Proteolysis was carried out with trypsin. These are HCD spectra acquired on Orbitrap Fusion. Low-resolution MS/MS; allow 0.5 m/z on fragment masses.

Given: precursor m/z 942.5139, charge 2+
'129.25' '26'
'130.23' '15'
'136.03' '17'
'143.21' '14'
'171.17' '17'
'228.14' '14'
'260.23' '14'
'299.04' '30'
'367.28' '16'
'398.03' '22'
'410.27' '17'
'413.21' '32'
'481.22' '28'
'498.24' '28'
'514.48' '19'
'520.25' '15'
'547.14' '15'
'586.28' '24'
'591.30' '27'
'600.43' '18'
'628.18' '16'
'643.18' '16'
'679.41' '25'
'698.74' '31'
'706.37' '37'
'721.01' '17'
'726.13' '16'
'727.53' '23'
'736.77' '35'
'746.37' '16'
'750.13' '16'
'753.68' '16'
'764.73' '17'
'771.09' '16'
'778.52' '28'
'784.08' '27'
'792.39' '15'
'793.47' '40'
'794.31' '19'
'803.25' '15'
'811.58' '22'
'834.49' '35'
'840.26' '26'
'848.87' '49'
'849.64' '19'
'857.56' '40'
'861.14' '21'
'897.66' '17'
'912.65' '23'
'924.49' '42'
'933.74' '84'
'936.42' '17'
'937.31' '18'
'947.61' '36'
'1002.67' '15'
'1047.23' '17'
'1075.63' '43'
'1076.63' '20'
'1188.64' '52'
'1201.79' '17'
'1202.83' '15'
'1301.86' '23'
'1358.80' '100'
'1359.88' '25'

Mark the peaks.
1358.80	y(12)
933.74	p-18(2+)
1188.64	y(10)
1075.63	y(9)
857.56	y(15)(2+)
793.47	y(14)(2+)
706.37	y(6)
947.61	y(8)
834.49	y(7)
736.77	y(13)(2+)
413.21	b(4)
591.30	y(5)
1359.88	y(12) iso1
679.41	b(7)-17
1301.86	y(11)
1076.63	y(9) iso1
171.17	b(2)
143.21	a(2)

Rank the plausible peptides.
AVQNIGLLQLKDEEASR
Chance of being right: 99%

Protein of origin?
Histidine kinase (KEC54_05010, A0AAX3WL86), residues 401 to 417.

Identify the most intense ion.
Identity of m/z 1358.80: y(12) - the last 12 residues (GLLQLKDEEASR), charge 1+.